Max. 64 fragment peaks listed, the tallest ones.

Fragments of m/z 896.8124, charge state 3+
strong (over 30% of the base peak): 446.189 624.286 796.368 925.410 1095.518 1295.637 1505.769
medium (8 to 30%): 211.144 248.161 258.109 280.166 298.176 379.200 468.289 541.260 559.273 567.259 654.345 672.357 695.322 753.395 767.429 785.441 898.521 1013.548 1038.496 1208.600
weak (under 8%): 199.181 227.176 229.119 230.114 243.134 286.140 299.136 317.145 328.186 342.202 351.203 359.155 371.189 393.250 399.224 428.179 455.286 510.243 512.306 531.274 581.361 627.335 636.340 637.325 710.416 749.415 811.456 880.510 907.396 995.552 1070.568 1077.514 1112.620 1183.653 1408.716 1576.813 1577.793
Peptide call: STQEILLLDVAPLSLGIETAGGMMTK
Probability correct: 99%
Lower-ranked matches: -
Modified residues: none
Calculated monoisotopic mass: 2687.4125 Da
Matched intensity: 92%
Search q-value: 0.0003
Measured neutral mass: 2687.415 Da
Order taken from the database: S1-Q3, T25-K26
Fragment matches: int. IL-CO (199.181), int. PL (211.144), int. IL (227.176), int. LD (229.119), int. TQ (230.114), int. EI (243.134), y2 (248.161), int. QE (258.109), int. PLS-H2O (280.166), int. DVA (286.140), int. PLS (298.176), b3-H2O (299.136), b3 (317.145), int. LDV (328.186), int. LLD (342.202), int. TQE (359.155), y3 (379.200), int. LDVA (399.224), b4-H2O (428.179), b4 (446.189), int. LLLD (455.286), y4 (510.243), a5 (531.274), b5-H2O (541.260), b5 (559.273), y5 (567.259), y6 (624.286), b6-H2O (654.345), b6 (672.357), y7 (695.322), y15^2 (753.395), b7-H2O (767.429), b7 (785.441), y8 (796.368), b8-H2O (880.510), b8 (898.521), y9-H2O (907.396), y9 (925.410), b9-H2O (995.552), b9 (1013.548), y10 (1038.496), y11-H2O (1077.514), y11 (1095.518), b10 (1112.620), b11 (1183.653), y12 (1208.600), y13 (1295.637), y14 (1408.716), y15 (1505.769), y16 (1576.813)

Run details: Sample organism: Verticillium dahliae JR2. Conditions of this sample: strain: JR2; material: mycelium; medium: potato dextrose medium; time: 72 h growth; extract: GFP-Trap affinity pull-down. Peptides were generated by digestion with trypsin. Instrument used: Q Exactive HF. Processing: isotope clusters collapsed and converted to charge 1; other peaks left as measured.